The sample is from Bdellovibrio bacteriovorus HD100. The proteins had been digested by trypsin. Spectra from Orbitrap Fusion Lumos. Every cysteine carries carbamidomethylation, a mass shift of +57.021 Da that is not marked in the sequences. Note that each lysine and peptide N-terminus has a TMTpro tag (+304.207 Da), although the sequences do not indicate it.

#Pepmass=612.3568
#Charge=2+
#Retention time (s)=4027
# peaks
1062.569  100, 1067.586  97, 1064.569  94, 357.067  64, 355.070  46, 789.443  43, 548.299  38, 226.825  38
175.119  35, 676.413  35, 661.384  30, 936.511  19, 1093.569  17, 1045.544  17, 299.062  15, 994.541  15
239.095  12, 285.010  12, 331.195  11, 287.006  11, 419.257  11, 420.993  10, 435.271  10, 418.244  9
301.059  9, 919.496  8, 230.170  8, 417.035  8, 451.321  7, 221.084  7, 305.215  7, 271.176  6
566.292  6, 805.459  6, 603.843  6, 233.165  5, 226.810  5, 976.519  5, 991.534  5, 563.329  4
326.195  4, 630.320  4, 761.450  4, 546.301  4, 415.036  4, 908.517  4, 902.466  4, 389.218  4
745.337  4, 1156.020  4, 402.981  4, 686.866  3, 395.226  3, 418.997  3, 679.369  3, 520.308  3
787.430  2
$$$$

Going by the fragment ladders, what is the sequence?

Precursor m/z 612.3568 at 2+ works out to 1222.699 Da neutral mass.

Reading the y ions from the C-terminus, with water plus a proton (19.018) as the start:
y1 175.119: +156.101 = R
y3 435.271: +260.152 = a gap consistent with F + L/I
y4 563.329: +128.058 = Q
y5 676.413: +113.084 = L/I
y6 805.459: +129.046 = E
Between the last y ion and the whole peptide (MH+): 418.25 = N with the terminal +304.21

The b-ion series, read from the N-terminus, with a start of 1.007 (one proton):
b1 419.257: +418.250 = N with the terminal +304.21
b2 548.299: +129.042 = E
b3 661.384: +113.085 = L/I
b4 789.443: +128.059 = Q
b5 936.511: +147.068 = F
Spacing between the final b ion and MH+ minus water: 269.18 = a gap consistent with L/I + R

Across the two ladders, b 936.511 to the complement of y 175.119: 113.08 = L/I

Assigned peptide NELQFLR, theoretical mass 1222.699 Da. The mass differences alone cannot distinguish L from I.

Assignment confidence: firm
Fragment annotation:
- y1, 175.119
- y2-NH3, 271.176
- whole tag, 305.215
- LQF internal, 389.218
- y3-NH3, 418.244
- b1, 419.257
- y3, 435.271
- a2, 520.308
- y4-NH3, 546.301
- b2, 548.299
- y4, 563.329
- precursor-NH3++, 603.843
- b3, 661.384
- y5, 676.413
- a4, 761.450
- b4, 789.443
- y6, 805.459
- a5, 908.517
- b5, 936.511